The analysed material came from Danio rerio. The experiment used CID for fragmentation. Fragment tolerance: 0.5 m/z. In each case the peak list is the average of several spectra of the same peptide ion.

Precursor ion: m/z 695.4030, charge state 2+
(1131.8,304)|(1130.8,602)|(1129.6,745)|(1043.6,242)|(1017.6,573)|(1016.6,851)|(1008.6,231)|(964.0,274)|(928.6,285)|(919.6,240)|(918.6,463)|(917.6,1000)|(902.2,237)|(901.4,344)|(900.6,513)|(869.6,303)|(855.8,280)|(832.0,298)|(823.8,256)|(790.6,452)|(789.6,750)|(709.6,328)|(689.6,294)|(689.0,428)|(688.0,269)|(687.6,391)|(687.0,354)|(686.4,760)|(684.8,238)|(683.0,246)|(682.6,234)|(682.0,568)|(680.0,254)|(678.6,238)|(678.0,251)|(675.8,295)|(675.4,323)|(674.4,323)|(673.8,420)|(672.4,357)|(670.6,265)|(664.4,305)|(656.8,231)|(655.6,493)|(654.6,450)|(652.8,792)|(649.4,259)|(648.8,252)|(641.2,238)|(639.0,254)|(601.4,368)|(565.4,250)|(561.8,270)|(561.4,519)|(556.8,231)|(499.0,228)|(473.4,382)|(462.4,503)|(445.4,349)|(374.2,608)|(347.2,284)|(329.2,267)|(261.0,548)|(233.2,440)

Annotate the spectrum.
ion	m/z
y3 +SIK	347.2
y4 +D	462.4
y5 +V	561.4
y6 +L	674.4
y7 +D	789.6
y8 +Q	917.6
y9 +V	1016.6
y10 +L	1129.6
y10²⁺	565.4
y11²⁺ +F	639.0
b3 +LFL	374.2
b4 +V	473.4
b5 +Q	601.4
b8 +DLV	928.6
b9 +D	1043.6
a2	233.2
precursor-H2O²⁺	686.4
y7 isotope	790.6
y8 isotope	918.6
y9 isotope	1017.6

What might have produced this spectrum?
LFLVQDLVDSIK [almost certain, 99%]